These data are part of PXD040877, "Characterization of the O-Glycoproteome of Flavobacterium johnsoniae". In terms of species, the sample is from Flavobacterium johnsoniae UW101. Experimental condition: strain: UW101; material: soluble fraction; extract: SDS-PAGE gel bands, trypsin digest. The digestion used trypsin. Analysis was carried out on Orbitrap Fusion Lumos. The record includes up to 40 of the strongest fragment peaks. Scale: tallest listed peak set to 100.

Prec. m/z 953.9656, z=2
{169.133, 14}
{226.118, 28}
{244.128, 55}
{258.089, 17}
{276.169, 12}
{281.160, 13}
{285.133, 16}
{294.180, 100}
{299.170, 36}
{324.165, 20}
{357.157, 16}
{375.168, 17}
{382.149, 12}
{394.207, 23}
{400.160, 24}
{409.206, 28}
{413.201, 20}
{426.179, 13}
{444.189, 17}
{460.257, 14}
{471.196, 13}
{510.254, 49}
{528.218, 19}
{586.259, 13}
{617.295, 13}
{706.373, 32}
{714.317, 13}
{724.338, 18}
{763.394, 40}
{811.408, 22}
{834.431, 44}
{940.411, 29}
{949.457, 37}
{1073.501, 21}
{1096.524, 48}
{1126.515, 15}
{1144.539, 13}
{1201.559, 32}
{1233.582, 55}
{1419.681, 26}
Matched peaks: 294.180 = y2, 409.206 = y3, 510.254 = y4, 706.373 = y6, 763.394 = y7, 834.431 = y8, 949.457 = y9, 1096.524 = y10, 1233.582 = y11, 617.295 = y11++, 1419.681 = y13, 244.128 = b3, 375.168 = b4, 811.408 = b8, 1073.501 = b10, 1144.539 = b11, 1201.559 = b12, 276.169 = y2-H2O, 226.118 = b3-H2O, 357.157 = b4-H2O, 285.133 = int HF, 324.165 = int SVH, 400.160 = int HFD, 413.201 = int PVTD, 471.196 = int HFDA
Peptide: VGSMISVHFDAGPVTDFK [very strong, 99%]
Mods: none; Chemical formula: C86H131N21O26S; Precursor mass error: -6.7 ppm; Protein: Glutamate-1-semialdehyde 2,1-aminomutase (hemL, A5FIM3); Residues: 354-371; Protein's organism: Flavobacterium johnsoniae; Order not shown by the fragments: V1-S3, S6-V7, P13-V14, F17-K18